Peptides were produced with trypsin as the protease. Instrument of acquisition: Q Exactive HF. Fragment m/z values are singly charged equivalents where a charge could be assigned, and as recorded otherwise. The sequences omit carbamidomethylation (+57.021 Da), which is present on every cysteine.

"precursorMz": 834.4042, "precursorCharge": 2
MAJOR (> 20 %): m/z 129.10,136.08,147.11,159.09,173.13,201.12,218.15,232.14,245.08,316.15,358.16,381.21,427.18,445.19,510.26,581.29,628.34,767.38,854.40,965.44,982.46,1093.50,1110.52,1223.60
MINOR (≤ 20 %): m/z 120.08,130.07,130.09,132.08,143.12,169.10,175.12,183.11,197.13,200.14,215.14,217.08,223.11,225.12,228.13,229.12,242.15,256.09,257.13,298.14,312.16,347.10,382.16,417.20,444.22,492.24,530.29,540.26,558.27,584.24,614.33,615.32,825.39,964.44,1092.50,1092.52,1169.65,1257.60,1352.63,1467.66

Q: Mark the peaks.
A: 147.11 = y1 +K | 218.15 = y2 +A | 381.21 = y3 +Y | 510.26 = y4 +E | 581.29 = y5 +A | 767.38 = y6 +W | 854.40 = y7 +S | 982.46 = y8 +Q | 1110.52 = y9 +Q | 1223.60 = y10 +I | 1352.63 = y11 +E | 1467.66 = y12 +D | 201.12 = b2 +SL | 316.15 = b3 +D | 445.19 = b4 +E | 558.27 = b5 +I | 129.10 = y1-H2O | 130.09 = y1-NH3 | 200.14 = y2-H2O | 492.24 = y4-H2O | 964.44 = y8-H2O | 965.44 = y8-NH3 | 1092.52 = y9-H2O | 1093.50 = y9-NH3 | 183.11 = b2-H2O | 298.14 = b3-H2O | 427.18 = b4-H2O | 540.26 = b5-H2O | 173.13 = a2 | 417.20 = a4 | 825.39 = precursor-H2O^2 | 217.08 = internal-DE-CO | 229.12 = internal-LD | 242.15 = internal-IQ | 245.08 = internal-DE | 257.13 = internal-QQ | 358.16 = internal-LDE | 136.08 = imm(Y) | 159.09 = imm(W)

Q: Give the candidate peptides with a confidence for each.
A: SLDEIQQSWAEYAK [90%]

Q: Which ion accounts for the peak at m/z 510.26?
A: The annotation at m/z 510.26 is y4, which stands for the last 4 residues (EYAK), charge 1+.

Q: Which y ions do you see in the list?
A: y1, y2, y3, y4, y5, y6, y7, y8, y9, y10, y11 and y12.

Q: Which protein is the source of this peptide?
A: AMMECR1 domain-containing protein (VDGE_09484, A0A444SAW1), residues 25 to 38 (shared; other genes: 1).

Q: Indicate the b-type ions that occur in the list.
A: b2, b3, b4 and b5.